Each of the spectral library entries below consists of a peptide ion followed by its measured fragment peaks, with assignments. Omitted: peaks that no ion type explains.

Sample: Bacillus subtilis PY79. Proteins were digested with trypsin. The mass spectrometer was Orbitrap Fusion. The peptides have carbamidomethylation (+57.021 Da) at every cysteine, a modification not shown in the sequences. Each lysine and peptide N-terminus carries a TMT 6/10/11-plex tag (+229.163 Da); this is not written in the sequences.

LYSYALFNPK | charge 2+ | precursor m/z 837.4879
<pre>
120.081,3.5 "immonium F"
136.076,5.7 "immonium Y"
230.171,98.4 "whole tag"
251.104,3.0 "int(YS)"
262.120,2.4 "int(FN)"
315.261,30.1 "a1"
322.141,5.3 "int(SYA)"
343.256,45.8 "b1"
376.277,21.8 "y1"
396.157,3.8 "int(YSY-18)"
414.168,2.2 "int(YSY)"
435.226,2.2 "int(SYAL)"
473.331,100.0 "y2"
478.325,9.7 "a2"
485.206,2.2 "int(YSYA)"
506.320,27.7 "b2"
565.357,8.7 "a3"
569.363,2.9 "y3-18"
570.347,4.0 "y3-17"
575.341,7.7 "b3-18"
587.374,23.6 "y3"
593.352,34.5 "b3"
728.421,18.9 "a4"
734.443,16.2 "y4"
738.406,11.5 "b4-18"
756.417,43.4 "b4"
799.459,10.7 "a5"
827.454,75.6 "b5"
847.527,10.1 "y5"
912.542,7.6 "a6"
918.564,7.9 "y6"
940.538,45.0 "b6"
1059.611,6.4 "a7"
1081.626,3.4 "y7"
1087.605,16.1 "b7"
1168.659,5.0 "y8"
1173.651,3.3 "a8"
1201.648,19.0 "b8"
1331.723,5.0 "y9"
1673.975,22.6 "prec"
</pre>
Match confidence: 0.99

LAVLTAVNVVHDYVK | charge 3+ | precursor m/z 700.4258
<pre>
110.072,60.2 "immonium H"
136.076,12.2 "immonium Y"
214.120,9.1 "int(VN)"
230.171,90.1 "whole tag"
237.136,8.8 "int(VH)"
253.094,17.3 "int(HD)"
315.261,14.8 "a1"
343.256,25.1 "b1"
376.278,69.9 "y1"
414.294,25.6 "b2"
475.347,30.0 "y2"
513.363,51.4 "b3"
626.447,48.4 "b4"
638.411,77.6 "y3"
709.485,70.0 "b5-18"
727.496,70.1 "b5"
753.439,82.7 "y4"
780.523,79.6 "b6-18"
798.533,98.7 "b6"
890.498,100.0 "y5"
897.602,56.8 "b7"
989.566,25.7 "y6"
1011.645,61.7 "b8"
1110.713,26.0 "b9"
1202.680,8.2 "y8"
1209.782,8.7 "b10"
1461.876,9.7 "b12"
</pre>
Match confidence: 0.99